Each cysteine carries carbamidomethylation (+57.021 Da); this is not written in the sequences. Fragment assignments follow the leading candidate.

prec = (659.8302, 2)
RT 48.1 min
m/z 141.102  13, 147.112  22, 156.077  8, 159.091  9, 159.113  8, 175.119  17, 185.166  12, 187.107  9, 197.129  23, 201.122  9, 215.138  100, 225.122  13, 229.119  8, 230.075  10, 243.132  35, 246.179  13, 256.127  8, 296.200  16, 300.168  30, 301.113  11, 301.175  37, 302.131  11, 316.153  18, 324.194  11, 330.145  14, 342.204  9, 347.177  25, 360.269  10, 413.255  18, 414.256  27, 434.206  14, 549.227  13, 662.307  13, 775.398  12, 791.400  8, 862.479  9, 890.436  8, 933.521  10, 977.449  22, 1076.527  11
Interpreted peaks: none
ID: no peptide assigned

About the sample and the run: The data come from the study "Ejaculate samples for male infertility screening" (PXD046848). Sample organism: Homo sapiens. Experimental condition: material: spermatozoa; clinical group: healthy normozoospermic fertile. The enzyme used for digestion was trypsin. Measured on Q Exactive HF.